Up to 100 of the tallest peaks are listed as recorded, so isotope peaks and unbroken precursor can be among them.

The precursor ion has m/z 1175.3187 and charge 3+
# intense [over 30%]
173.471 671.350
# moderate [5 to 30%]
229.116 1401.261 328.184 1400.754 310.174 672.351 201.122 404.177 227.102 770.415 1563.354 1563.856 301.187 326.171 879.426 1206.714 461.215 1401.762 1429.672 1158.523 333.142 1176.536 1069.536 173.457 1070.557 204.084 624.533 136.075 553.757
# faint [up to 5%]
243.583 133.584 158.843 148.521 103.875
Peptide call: EVVAPEVPAADLTVSDKAPLLSDPILLVPIC(+57.02)PGK
ID confidence: strong, 90%
Modifications: carbamidomethylation on C31; Chemical formula: C160H267N37O49S; Matched intensity: 49%; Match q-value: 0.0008
Peaks accounted for: 201.122: a2, 227.102: PE internal, 229.116: b2, 301.187: y3, 310.174: b3-H2O, 328.184: b3, 461.215: y4, 671.350: y6, 672.351: y6 iso1, 770.415: y7, 1206.714: y11, 1400.754: y27++, 1401.261: y27++ iso1, 1401.762: y27++ iso2, 1563.354: y30++, 1563.856: y30++ iso1

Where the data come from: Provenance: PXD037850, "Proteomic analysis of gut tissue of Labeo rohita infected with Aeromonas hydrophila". The specimen is from Labeo rohita. Sample details: material: intestine tissue; treatment: vehicle (PBS injection); time: 48 hours post infection. Protein cleavage by trypsin. MS instrument: Orbitrap Fusion | fragmentation: HCD.